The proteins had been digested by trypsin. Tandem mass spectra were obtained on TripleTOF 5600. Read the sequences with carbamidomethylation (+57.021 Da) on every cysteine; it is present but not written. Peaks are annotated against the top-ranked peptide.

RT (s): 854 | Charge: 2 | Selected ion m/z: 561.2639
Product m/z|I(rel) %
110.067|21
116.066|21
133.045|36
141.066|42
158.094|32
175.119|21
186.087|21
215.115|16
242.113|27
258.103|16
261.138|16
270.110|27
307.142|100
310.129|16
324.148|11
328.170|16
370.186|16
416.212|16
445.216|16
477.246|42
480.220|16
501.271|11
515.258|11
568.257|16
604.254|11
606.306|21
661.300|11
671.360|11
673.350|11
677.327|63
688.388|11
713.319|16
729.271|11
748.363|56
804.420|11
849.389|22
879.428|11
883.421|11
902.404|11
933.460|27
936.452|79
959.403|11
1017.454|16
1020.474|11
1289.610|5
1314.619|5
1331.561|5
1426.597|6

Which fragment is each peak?
307.142 is y2, 477.246 is y4, 677.327 is y6, 748.363 is y7, 936.452 is y9, 186.087 is b2, 158.094 is a2

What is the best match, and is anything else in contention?
NASTAAEGLCK
Estimated confidence: 99%
Lower-ranked matches: none found

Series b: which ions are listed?
b2.

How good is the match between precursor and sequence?
Computed m/z 561.2664, giving -4.5 ppm error.